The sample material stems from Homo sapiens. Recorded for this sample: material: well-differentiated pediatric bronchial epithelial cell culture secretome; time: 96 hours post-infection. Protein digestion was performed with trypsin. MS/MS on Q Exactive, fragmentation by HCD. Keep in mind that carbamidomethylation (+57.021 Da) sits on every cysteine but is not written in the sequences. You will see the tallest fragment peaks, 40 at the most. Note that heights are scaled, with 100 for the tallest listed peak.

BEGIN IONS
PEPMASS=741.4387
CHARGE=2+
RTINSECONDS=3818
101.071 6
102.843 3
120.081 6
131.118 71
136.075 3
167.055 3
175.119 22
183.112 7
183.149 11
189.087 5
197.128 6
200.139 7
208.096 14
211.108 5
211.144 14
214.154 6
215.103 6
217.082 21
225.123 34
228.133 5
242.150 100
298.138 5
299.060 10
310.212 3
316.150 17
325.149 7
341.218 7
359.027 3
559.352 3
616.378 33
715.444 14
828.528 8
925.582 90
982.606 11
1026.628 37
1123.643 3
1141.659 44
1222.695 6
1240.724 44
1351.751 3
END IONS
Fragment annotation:
| m/z | ion |
|---|---|
| 175.12 | y1 |
| 559.35 | y5 |
| 616.38 | y6 |
| 715.44 | y7 |
| 828.53 | y8 |
| 925.58 | y9 |
| 1026.63 | y10 |
| 1141.66 | y11 |
| 1240.72 | y12 |
| 242.15 | b2 |
| 341.22 | b3 |
| 1123.64 | y11-H2O |
| 1351.75 | y13-NH3 |
| 225.12 | b2-NH3 |
| 214.15 | a2 |
| 183.15 | int(PL-CO) |
| 189.09 | int(N[+0.9840]T-CO) |
| 200.14 | int(QV-CO) |
| 211.14 | int(PL) |
| 215.10 | int(VN[+0.9840]) |
| 217.08 | int(N[+0.9840]T) |
| 228.13 | int(QV) |
| 298.14 | int(VN[+0.9840]T-H2O) |
| 310.21 | int(PLV) |
| 316.15 | int(VN[+0.9840]T) |
| 101.07 | Imm-Q |
Proposed sequence: LQVN[+0.9840]TPLVGASLLR
Est. probability: 0.99
Competing matches: none
Elemental formula: C66H116N18O20
Theoretical neutral mass: 1480.8613 Da
Precursor error: +1.0 ppm
Matched intensity: 78%
Bonds covered: 9 of 13
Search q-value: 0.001
Source protein: BPI fold-containing family A member 1 (BPIFA1, Q9NP55)
Species: Homo sapiens
Neutral mass: 1480.863 Da